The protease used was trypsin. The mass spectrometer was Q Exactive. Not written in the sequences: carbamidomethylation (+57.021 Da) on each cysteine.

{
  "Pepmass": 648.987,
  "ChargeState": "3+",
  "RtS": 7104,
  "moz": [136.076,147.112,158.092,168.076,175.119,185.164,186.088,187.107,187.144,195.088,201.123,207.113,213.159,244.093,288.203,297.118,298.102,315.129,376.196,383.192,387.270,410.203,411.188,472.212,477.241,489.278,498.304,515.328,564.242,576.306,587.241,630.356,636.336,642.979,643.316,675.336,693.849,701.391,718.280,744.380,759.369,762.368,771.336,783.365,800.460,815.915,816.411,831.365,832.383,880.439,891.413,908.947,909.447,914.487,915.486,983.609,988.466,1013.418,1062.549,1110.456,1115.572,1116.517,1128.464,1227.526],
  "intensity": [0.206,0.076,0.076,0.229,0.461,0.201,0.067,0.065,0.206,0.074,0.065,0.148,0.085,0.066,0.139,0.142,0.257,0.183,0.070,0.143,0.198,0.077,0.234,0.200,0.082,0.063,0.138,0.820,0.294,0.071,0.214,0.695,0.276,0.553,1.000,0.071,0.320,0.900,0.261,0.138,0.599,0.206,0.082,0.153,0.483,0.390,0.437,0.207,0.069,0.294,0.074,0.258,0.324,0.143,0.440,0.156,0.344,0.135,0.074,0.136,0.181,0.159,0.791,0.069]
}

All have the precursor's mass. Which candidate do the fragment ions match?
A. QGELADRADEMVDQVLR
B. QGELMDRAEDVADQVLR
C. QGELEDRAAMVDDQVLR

B
Compare the matched b and y ions: 11 for A, 17 for B and 11 for C.

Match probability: 0.99
Matched peaks:
mz,ion
158.092,a2
168.076,b2-H2O
175.119,y1
185.164,int VL-CO
186.088,b2
213.159,int VL
244.093,int DQ
288.203,y2
297.118,b3-H2O
298.102,b3-NH3
315.129,b3
387.270,y3
410.203,b4-H2O
411.188,b4-NH3
472.212,int DRAE
498.304,y4-NH3
515.328,y4
564.242,b10-H2O++
630.356,y5
636.336,y11++
642.979,p-H2O+++
643.316,p-NH3+++
693.849,y12++
701.391,y6
759.369,y13++
771.336,b14-NH3++
800.460,y7
815.915,y14++
816.411,y14++ isotope
880.439,y15++
908.947,y16++
909.447,y16++ isotope
915.486,y8
1115.572,y10
1128.464,b10-NH3
1227.526,b11-NH3